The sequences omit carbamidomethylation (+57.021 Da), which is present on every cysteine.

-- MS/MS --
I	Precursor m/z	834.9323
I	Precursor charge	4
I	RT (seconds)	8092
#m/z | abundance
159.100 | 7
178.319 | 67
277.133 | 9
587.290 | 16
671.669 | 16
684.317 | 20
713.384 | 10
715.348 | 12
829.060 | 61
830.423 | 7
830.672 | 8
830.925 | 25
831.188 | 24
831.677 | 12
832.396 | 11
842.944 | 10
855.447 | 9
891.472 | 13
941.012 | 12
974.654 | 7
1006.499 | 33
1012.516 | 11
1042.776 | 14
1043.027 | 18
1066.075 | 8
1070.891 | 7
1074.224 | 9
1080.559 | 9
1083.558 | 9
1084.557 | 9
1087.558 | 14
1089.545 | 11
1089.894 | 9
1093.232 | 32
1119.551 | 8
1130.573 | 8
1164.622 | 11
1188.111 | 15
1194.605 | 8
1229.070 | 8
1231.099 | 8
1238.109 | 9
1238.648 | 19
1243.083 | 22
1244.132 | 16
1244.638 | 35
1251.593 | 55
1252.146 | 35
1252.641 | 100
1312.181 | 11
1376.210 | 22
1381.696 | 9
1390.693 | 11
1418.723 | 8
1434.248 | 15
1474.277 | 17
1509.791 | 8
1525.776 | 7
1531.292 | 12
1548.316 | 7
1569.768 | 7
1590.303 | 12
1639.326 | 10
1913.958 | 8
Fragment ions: 830.925 precursor-NH3⁴⁺ iso1 | 1376.210 c24²⁺ | 587.290 z5 | 715.348 z6 | 1590.303 c28²⁺ | 1531.292 z27²⁺ | 832.396 c7 | 1312.181 c23²⁺ | 713.384 z12²⁺ | 277.133 c2 | 830.672 precursor-NH3⁴⁺ | 159.100 z1 | 1525.776 c27²⁺ | 830.423 precursor-H2O⁴⁺
Ranked matches:
1. MQDQLAQQQGAIEVLQNQVNQLKQEGLER (45%)
2. MQDQIAQQQGAIEVLQNQVNQLKQEGLER (45%)
Neutral mass: 3335.700 Da

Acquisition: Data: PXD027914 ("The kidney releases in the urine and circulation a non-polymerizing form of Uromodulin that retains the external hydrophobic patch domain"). Recorded for this sample: organism: Homo sapiens; method: Orbitrap Fusion Lumos, trypsin digest, EThcD. Digestion of the proteins employed trypsin. The method of fragmentation was EThcD.